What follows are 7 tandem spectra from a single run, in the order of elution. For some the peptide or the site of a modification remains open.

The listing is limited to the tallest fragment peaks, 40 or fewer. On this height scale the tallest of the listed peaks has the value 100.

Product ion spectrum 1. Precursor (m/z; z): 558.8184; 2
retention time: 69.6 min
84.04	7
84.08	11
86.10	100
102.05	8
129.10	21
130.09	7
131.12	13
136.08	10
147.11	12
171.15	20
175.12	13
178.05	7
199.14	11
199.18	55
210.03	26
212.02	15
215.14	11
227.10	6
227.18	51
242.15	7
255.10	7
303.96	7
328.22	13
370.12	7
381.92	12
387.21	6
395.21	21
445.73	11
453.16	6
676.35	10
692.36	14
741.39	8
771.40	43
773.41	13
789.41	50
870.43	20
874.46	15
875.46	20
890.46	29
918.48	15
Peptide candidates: no reliable match

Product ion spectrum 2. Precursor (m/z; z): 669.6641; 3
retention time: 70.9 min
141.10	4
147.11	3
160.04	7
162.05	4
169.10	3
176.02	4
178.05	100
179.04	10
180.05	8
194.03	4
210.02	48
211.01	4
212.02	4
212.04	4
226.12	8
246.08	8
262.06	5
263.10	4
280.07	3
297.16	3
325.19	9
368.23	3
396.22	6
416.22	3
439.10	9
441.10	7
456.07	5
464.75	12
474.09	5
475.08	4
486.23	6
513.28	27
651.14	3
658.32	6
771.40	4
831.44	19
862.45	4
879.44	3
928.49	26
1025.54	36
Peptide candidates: unidentified

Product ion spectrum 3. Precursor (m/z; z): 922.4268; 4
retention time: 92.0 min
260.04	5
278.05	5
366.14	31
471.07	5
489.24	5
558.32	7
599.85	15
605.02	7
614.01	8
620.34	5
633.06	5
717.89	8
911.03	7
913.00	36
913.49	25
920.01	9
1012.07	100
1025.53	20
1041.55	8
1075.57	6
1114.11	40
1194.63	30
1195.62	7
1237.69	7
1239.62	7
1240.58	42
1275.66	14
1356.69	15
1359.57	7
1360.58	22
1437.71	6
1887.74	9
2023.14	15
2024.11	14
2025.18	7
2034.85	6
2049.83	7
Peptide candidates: no confident match

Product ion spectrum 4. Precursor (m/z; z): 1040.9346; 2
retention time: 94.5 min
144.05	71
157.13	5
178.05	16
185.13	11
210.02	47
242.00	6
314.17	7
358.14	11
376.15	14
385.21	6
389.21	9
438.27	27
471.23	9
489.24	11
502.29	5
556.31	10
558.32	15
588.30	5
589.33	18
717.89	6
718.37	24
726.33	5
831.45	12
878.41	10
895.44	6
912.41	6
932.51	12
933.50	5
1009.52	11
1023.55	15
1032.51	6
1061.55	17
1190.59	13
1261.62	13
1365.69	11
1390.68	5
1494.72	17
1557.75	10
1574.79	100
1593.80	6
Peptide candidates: no peptide assigned

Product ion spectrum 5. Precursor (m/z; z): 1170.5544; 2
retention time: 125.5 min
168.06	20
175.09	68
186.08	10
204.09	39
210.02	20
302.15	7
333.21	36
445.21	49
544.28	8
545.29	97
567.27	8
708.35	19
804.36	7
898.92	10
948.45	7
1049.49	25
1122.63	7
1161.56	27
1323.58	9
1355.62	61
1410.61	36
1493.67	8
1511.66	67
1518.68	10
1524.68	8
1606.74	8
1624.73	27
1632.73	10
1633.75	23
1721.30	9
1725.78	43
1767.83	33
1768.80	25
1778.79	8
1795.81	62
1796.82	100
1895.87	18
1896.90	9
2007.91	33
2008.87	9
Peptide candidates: unknown

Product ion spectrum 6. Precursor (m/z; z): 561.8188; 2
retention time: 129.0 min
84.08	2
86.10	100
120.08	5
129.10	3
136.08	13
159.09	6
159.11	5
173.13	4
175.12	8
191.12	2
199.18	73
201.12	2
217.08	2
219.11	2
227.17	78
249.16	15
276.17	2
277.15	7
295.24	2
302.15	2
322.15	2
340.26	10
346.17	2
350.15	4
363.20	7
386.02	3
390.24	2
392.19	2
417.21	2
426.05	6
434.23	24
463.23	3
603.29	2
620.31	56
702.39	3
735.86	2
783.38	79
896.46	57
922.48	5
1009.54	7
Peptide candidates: no peptide assigned

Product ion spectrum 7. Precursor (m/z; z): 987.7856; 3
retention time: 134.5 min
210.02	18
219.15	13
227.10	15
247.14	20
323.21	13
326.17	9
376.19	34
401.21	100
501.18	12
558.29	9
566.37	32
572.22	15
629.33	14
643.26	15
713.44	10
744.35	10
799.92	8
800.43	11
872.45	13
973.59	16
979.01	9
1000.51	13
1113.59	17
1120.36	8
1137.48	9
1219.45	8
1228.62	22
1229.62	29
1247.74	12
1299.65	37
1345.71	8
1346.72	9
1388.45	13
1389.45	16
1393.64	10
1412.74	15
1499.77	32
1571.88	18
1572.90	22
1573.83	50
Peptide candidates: none found
Seems to contain ions of: VFEVSLADLQKDIDPER (2+, m/z 987.51): b2 247.14, b3 376.19, y3 401.21, y5 629.33, y6 744.35, y7 872.45, y8 1000.51, y9 1113.59, y10 1228.62, y11 1299.65, b12 1345.71, y12 1412.74, y13 1499.77

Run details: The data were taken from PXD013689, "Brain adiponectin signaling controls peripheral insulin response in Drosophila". The sample analysed here came from Drosophila melanogaster. Co-immunoprecipitation mass spectrometry was used to find endogenous interactors of the Drosophila adiponectin receptor (AdipoR). Myc-tagged AdipoR was pulled down with anti-Myc beads from larvae that express it ubiquitously. Wild-type larvae and larvae expressing an unrelated Myc-tagged seven-pass membrane protein (Smo-myc) served as negative controls, and co-expression with human adiponectin served as a positive control, each in triplicate. The sample: material: whole larvae lysate; extract: anti-Myc immunoprecipitation. Proteins were digested with trypsin. Instrument: Q Exactive.